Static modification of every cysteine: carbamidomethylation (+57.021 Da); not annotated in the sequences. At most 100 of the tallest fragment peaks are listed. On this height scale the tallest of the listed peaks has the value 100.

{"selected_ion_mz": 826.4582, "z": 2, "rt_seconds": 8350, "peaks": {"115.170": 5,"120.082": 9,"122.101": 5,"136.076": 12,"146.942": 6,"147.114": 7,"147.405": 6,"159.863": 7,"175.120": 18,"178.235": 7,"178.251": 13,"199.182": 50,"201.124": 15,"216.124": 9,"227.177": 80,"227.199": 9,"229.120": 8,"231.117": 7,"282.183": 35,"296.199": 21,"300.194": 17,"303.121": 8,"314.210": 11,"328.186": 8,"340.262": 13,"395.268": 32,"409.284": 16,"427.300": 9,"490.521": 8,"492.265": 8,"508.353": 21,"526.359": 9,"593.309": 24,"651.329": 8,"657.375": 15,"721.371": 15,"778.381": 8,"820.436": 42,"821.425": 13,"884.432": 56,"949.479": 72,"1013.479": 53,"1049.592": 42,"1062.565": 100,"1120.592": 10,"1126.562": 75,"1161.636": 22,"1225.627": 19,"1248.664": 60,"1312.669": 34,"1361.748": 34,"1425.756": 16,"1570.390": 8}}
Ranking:
1) LLLSVLEYQTAVM(+15.99)R (prob. 99%)
Molecular formula: C74H126N18O22S | Theoretical neutral mass: 1650.9015 Da | Error: +0.2 ppm | Bonds covered: 10 of 13 | From protein: Probable coatomer subunit beta' (copb-2, Q20168) | Location: 586-599 | Taxon: Caenorhabditis elegans
What each peak is: y1 +R at 175.120; y4 +AVM(+15.99) at 492.265; y5 +T at 593.309; y6 +Q at 721.371; y7 +Y at 884.432; y8 +E at 1013.479; y9 +L at 1126.562; y10 +V at 1225.627; y11 +S at 1312.669; y12 +L at 1425.756; b2 +LL at 227.177; b3 +L at 340.262; b4 +S at 427.300; b5 +V at 526.359; y6-CH4SO at 657.375; y7-CH4SO at 820.436; y8-CH4SO at 949.479; y9-CH4SO at 1062.565; y10-CH4SO at 1161.636; y11-CH4SO at 1248.664; y12-CH4SO at 1361.748; b4-H2O at 409.284; b5-H2O at 508.353; a2 at 199.182; int(LS) at 201.124; int(LSV-H2O) at 282.183; int(LLS-H2O) at 296.199; int(LSV) at 300.194; int(LLS) at 314.210; Imm-Y at 136.076

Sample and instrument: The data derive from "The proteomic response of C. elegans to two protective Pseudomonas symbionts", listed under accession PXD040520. Origin (species): Caenorhabditis elegans. Sample conditions: material: whole body; genotype: wild type; treatment: Pseudomonas lurida MYb11; time: 12 h post L4 (young adult); medium: peptone-free medium plates. Protein digestion was performed with trypsin. The peptide ions were fragmented by HCD; the mass spectrometer was Orbitrap Fusion Lumos.